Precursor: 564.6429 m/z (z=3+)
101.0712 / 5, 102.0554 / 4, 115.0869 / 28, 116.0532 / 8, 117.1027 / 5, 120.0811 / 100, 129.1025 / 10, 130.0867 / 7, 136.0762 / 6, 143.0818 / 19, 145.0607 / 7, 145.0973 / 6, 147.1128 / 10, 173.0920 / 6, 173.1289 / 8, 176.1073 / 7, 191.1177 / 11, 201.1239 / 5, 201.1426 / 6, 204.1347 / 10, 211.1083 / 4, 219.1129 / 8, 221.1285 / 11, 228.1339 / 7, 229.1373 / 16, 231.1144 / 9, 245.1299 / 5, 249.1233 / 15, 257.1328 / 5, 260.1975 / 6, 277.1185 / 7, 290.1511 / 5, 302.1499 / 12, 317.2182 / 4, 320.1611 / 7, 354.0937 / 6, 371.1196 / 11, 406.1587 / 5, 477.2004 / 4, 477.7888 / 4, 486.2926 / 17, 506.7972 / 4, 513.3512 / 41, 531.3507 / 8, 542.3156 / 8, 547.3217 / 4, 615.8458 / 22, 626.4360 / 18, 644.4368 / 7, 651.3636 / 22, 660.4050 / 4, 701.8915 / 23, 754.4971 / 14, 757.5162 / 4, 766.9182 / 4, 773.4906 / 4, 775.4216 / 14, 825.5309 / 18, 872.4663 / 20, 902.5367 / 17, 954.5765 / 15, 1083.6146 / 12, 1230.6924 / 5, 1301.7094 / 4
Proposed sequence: AAFTAFEEAQLPRLK (confidence 99%)
Calculated monoisotopic mass: 1690.9043 Da | Intensity explained: 71% | Backbone bonds with an ion: 12 of 14 | Taxon: Homo sapiens | Neutral mass: 1690.907 Da | Residues the ladder does not order: P12-R13
Ions assigned: 101.0712 = imm(Q) | 102.0554 = imm(E) | 115.0869 = a2 | 120.0811 = imm(F) | 129.1025 = y1-H2O | 130.0867 = y1-NH3 | 143.0818 = b2 | 145.0973 = internal TA-CO | 147.1128 = y1 | 173.0920 = internal TA | 191.1177 = internal AF-CO | 219.1129 = internal AF | 221.1285 = internal FT-CO | 231.1144 = internal FT-H2O | 249.1233 = internal FT | 260.1975 = y2 | 277.1185 = internal FE | 290.1511 = b3 | 302.1499 = internal AFT-H2O | 320.1611 = internal AFT | 406.1587 = internal FEE | 477.2004 = internal AFEE | 477.7888 = y8++ | 513.3512 = y4 | 542.3156 = y9++ | 615.8458 = y10++ | 626.4360 = y5 | 651.3636 = y11++ | 701.8915 = y12++ | 754.4971 = y6 | 766.9182 = y13-NH3++ | 775.4216 = y13++ | 825.5309 = y7 | 954.5765 = y8 | 1083.6146 = y9 | 1230.6924 = y10 | 1301.7094 = y11

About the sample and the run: Sample origin: Homo sapiens. Sample details: method: Q Exactive, LC-MS/MS. Digestion enzyme: trypsin. The fragmentation method was HCD.